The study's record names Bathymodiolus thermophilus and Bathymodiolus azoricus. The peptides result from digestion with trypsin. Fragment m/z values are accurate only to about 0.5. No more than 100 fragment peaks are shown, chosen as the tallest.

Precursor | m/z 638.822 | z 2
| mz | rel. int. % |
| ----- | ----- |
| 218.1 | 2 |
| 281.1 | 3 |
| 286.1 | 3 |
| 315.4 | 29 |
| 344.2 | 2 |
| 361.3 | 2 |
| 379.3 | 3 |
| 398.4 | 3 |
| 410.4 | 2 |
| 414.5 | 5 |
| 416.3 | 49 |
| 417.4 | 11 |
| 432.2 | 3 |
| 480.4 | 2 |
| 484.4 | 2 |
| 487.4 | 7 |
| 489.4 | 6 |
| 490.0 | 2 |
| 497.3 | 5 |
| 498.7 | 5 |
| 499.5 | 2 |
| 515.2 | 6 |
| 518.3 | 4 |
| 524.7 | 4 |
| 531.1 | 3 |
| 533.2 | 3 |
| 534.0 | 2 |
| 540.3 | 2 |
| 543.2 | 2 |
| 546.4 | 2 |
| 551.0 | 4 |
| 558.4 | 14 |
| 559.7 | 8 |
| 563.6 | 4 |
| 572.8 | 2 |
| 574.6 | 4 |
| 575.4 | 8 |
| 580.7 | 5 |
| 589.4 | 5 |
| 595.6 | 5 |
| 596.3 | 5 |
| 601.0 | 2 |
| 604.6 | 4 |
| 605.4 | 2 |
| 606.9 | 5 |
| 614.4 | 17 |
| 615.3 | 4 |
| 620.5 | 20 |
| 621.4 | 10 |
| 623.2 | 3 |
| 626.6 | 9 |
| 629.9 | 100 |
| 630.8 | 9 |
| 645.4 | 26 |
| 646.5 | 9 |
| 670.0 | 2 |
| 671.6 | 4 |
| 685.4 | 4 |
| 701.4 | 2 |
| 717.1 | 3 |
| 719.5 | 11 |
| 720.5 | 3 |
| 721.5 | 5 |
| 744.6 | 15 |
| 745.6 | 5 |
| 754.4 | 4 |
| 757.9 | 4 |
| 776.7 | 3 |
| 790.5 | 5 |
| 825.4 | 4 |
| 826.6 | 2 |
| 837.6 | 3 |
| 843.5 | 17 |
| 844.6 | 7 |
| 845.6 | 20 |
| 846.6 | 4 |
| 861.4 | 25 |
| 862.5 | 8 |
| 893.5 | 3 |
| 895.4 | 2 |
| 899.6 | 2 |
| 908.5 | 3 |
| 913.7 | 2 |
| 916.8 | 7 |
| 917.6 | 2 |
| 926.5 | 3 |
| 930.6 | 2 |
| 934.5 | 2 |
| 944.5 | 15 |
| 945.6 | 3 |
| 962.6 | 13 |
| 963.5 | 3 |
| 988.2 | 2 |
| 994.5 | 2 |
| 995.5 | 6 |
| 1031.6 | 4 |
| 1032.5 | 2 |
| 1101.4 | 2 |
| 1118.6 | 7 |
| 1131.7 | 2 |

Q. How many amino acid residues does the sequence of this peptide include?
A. A total of 14 residues.

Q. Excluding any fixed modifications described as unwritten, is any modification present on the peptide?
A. Nope.

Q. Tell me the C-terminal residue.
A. It is lysine (K).

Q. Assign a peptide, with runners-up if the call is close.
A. {"SASDATVSAATPAK": "secure, 99%"}

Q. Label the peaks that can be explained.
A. 315.4 y3; 416.3 y4; 487.4 y5; 558.4 y6; 645.4 y7; 744.6 y8; 845.6 y9; 1118.6 y12; 361.3 b4; 432.2 b5; 533.2 b6; 719.5 b8; 790.5 b9; 861.4 b10; 962.6 b11; 398.4 y4-18; 899.6 y10-17; 614.4 b7-18; 701.4 b8-18; 843.5 b10-18; 944.5 b11-18; 629.9 parent-18^2; 417.4 y4 isotope; 615.3 b7-18 isotope; 646.5 y7 isotope; 720.5 b8 isotope; 745.6 y8 isotope; 844.6 b10-18 isotope; 846.6 y9 isotope; 862.5 b10 isotope; 945.6 b11-18 isotope; 963.5 b11 isotope

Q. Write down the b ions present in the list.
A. b4, b5, b6, b8, b9, b10 and b11.